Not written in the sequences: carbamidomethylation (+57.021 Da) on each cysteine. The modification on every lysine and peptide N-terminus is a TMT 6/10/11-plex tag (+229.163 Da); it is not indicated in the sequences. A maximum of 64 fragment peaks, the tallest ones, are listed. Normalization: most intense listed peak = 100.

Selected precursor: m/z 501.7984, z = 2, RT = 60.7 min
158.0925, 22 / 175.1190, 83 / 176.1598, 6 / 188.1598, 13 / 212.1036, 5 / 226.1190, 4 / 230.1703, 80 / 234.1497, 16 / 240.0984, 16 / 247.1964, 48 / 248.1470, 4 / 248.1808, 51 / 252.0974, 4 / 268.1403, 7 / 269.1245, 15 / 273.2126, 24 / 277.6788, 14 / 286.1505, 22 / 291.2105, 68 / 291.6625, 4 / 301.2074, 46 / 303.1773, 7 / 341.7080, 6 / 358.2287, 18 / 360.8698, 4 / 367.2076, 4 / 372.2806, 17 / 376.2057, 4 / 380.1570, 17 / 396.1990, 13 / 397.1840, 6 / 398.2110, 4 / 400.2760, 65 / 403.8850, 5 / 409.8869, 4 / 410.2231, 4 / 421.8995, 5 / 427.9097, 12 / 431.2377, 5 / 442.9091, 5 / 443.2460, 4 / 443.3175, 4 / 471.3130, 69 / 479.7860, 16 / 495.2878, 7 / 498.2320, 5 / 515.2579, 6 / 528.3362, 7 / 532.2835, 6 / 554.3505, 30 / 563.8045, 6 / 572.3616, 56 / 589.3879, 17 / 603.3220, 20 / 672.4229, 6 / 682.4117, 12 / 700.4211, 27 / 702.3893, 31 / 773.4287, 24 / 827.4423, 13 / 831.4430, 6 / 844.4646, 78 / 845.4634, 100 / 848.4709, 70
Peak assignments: y1-17 (158.0925), y1 (175.1190), tag ion (230.1703), a1 (273.2126), y2-17 (286.1505), b1 (301.2074), y2 (303.1773), a2 (372.2806), b2 (400.2760), y3 (431.2377), a3 (443.3175), b3 (471.3130), y4-17 (515.2579), y4 (532.2835), b4-18 (554.3505), b4 (572.3616), y5 (603.3220), a5 (672.4229), b5-18 (682.4117), b5 (700.4211), y6 (702.3893)
Best candidate: AVATQQR (prob. 99%)
Elemental formula: C39[13C]4H76N13[15N]O13
Monoisotopic mass: 1001.5821 Da
Precursor mass error: +0.2 ppm
Share of listed intensity explained: 46%
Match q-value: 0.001
Taxon: Homo sapiens
Observed mass: 1001.582 Da

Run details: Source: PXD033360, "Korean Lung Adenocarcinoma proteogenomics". organism=Homo sapiens. The sample: material: lung tissue; clinical group: never-smoker lung adenocarcinoma without EGFR or ALK alteration; extract: tryptic peptides, high-pH reversed-phase fraction, global proteome; fraction: 10. Digestion enzyme: trypsin. Measured on Q Exactive (HCD).